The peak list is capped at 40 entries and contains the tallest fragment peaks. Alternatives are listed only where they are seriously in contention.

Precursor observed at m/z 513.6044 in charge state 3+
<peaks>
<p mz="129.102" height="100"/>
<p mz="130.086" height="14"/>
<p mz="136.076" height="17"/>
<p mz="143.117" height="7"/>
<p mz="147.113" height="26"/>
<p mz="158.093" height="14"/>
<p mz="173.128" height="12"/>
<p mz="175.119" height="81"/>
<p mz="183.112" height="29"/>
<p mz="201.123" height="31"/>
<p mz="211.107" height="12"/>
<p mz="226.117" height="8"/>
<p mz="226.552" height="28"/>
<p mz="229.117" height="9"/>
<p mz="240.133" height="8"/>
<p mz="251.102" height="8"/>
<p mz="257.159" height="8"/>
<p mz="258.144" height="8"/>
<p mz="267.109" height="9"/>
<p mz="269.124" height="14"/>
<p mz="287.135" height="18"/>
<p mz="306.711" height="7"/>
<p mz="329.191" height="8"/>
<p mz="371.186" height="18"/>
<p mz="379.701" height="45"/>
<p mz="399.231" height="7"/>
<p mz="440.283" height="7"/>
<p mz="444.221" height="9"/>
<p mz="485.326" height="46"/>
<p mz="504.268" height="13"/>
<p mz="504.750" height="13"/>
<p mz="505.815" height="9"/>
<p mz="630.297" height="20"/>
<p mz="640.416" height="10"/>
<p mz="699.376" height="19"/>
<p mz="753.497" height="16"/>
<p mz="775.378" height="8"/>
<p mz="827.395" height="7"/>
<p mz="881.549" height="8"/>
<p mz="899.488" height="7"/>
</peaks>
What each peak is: 147.113 [y1], 229.117 [b2], 129.102 [y1-H2O], 130.086 [y1-NH3], 211.107 [b2-H2O], 201.123 [a2]
Match: EVEQAVKNHPIM[+15.9949]K
Conf.: about even, 60%
Other possibilities: none

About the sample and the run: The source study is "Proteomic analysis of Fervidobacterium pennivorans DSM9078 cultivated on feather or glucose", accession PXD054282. Source species: Fervidobacterium pennivorans DSM 9078. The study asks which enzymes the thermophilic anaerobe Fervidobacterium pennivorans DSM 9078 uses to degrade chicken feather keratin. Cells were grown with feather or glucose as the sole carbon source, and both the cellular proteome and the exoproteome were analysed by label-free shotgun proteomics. Sample details: strain: DSM 9078; genome: CP003260. The peptides come from proteins digested with trypsin. Tandem mass spectra were obtained on Orbitrap Exploris 480.